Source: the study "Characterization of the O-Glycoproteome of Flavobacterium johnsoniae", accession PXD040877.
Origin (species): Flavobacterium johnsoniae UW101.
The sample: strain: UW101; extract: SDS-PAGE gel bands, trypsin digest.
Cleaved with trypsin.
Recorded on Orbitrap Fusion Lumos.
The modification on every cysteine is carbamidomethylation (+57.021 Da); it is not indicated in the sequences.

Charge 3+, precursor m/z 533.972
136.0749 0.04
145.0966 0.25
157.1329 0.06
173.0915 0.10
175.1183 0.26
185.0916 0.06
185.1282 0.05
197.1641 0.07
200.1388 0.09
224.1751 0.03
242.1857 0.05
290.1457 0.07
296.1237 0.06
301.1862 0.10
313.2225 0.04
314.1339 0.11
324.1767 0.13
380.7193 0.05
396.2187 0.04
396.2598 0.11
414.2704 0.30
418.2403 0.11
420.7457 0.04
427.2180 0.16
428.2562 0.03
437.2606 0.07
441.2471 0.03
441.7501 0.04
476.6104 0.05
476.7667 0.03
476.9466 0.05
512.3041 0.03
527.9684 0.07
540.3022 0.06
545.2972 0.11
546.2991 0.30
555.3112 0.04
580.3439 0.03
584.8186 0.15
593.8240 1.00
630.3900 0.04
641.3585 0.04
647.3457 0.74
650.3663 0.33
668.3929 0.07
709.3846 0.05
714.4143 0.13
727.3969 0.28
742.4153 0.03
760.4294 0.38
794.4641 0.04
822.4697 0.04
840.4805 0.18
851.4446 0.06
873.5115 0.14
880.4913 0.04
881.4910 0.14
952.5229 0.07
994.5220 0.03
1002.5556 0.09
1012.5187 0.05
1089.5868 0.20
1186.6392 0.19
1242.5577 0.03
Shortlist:
  TAKLPSELLTQKDR [99%]
Mods: none
Molecular formula: C69H122N20O23
Monoisotopic mass: 1598.8992 Da
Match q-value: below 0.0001
From protein: Phospholipid/glycerol acyltransferase (Fjoh_0833, A5FLQ1)
Residues: 220-233
Neutral mass: 1598.894 Da
Order not fixed by the main ion series: T1-A2
Assignments: 593.8240 y10++, 647.3457 y5, 760.4294 y6, 650.3663 y11++, 546.2991 y4, 414.2704 b4, 727.3969 b7, 175.1183 y1, 145.0966 a2, 1089.5868 y9, 1186.6392 y10, 840.4805 b8, 427.2180 LPSE internal, 584.8186 y10-H2O++, 873.5115 y7, 714.4143 y12++, 324.1767 y5++, 314.1339 PSE internal, 418.2403 y3, 545.2972 y9++, 396.2598 b4-H2O, 301.1862 b3, 173.0915 b2, 200.1388 AK internal, 1002.5556 y8, 527.9684 prec-H2O+++, 290.1457 y2, 437.2606 y7++, 540.3022 PSELL internal, 296.1237 PSE-H2O internal, 185.0916 PS internal, 476.9466 y12+++ isotope, 380.7193 y6++, 242.1857 KL internal, 709.3846 b7-H2O, 476.6104 y12+++, 822.4697 b8-H2O, 313.2225 AKL internal, 641.3585 y11-H2O++, 420.7457 b8++, 742.4153 y6-H2O, 428.2562 y7-H2O++, 580.3439 b6-H2O